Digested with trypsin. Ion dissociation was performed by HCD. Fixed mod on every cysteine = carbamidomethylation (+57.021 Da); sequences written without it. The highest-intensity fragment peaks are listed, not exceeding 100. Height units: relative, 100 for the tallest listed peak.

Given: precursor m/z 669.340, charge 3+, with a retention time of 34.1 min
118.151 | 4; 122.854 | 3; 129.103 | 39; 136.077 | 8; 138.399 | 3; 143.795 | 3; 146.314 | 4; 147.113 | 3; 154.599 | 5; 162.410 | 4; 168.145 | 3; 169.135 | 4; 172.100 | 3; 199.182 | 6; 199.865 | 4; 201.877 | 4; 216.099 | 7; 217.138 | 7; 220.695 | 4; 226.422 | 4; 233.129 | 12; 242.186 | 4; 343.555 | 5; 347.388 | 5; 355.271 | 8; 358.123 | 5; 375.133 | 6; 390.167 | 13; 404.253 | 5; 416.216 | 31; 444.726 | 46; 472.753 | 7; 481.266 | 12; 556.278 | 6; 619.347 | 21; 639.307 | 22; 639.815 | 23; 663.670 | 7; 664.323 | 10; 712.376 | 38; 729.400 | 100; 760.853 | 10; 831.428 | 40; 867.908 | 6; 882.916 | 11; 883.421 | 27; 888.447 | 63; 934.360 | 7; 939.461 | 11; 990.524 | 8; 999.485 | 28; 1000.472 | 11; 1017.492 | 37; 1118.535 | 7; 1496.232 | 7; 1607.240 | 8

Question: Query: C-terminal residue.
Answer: Lysine (K)

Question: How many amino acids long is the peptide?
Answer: It has 17 residues.

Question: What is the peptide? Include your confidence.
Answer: {"KLLMENPYEGPDSQKEK": "99%"}

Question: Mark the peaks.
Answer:
129.10 → y1-H2O
136.08 → Imm-Y
147.11 → y1
169.14 → b3-H2O(2+)
216.10 → int SQ
242.19 → b2
355.27 → b3
375.13 → int MEN
390.17 → int PYE
404.25 → y3
416.22 → y7(2+)
444.73 → y8(2+)
556.28 → int PDSQK
619.35 → y5
639.31 → y11(2+)
639.82 → y11(2+)+i
663.67 → precursor-NH3(3+)
712.38 → b6-NH3
729.40 → b6
760.85 → y13(2+)
831.43 → y7
882.92 → y15(2+)
888.45 → y8
939.46 → y16(2+)
999.49 → y9-H2O
1000.47 → y9-NH3
1017.49 → y9

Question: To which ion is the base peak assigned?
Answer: The ion b6 accounts for m/z 729.400: the first 6 residues (KLLMEN), charge 1+.

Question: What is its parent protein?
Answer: Sister chromatid cohesion protein DCC1 (DSCC1, Q9BVC3), residues 140 to 156.